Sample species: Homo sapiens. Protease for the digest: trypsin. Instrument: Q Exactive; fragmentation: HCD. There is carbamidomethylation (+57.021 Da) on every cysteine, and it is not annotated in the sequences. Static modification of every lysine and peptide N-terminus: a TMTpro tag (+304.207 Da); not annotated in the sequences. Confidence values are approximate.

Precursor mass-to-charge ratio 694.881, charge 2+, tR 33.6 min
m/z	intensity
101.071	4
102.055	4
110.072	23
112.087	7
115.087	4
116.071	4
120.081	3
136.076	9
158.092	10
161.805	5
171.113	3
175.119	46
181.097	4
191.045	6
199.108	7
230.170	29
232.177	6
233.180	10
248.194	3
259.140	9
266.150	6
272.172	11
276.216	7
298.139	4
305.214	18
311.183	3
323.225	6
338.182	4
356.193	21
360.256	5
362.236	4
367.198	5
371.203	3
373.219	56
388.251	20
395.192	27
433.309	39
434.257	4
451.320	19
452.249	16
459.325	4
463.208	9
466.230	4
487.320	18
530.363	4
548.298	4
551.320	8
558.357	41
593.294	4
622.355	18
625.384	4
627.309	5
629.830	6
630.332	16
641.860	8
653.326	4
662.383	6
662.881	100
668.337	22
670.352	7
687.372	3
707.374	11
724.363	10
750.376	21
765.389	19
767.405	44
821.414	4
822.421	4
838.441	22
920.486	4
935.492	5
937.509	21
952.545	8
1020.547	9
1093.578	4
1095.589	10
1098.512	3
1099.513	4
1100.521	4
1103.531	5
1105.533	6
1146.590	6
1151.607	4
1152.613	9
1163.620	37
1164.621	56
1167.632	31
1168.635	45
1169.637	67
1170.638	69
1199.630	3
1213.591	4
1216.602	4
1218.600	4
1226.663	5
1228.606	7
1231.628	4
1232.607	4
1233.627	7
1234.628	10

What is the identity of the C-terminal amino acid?
R, that is, arginine.

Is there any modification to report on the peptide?
Yes, it has oxidation on M1.

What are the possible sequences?
M[Oxidation]VAPPAEPTR 0.99

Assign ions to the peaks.
102.055 imm. E | 112.087 imm. R-NH3 | 158.092 y1-NH3 | 175.119 y1 | 259.140 y2-NH3 | 266.150 APP internal | 298.139 PAE internal | 305.214 cleaved tag | 356.193 y3-NH3 | 373.219 y3 | 395.192 PPAE internal | 452.249 b1 | 487.320 b2-CH4SO | 551.320 b2 | 558.357 b3-CH4SO | 593.294 PPAEPT internal | 622.355 b3 | 653.326 y6-NH3 | 662.881 precursor-CH4SO++ | 670.352 y6 | 750.376 y7-NH3 | 767.405 y7 | 821.414 y8-NH3 | 822.421 y8-NH3 M+1 | 838.441 y8 | 920.486 y9-NH3 | 937.509 y9 | 952.545 b7-CH4SO | 1095.589 b8-H2O

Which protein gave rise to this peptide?
LIM domain-binding protein 1 (LDB1, Q86U70), residues 281 to 290 (other genes whose proteins hold it: 1).

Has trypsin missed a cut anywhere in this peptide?
No site was missed.

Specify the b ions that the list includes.
b1, b2 and b3.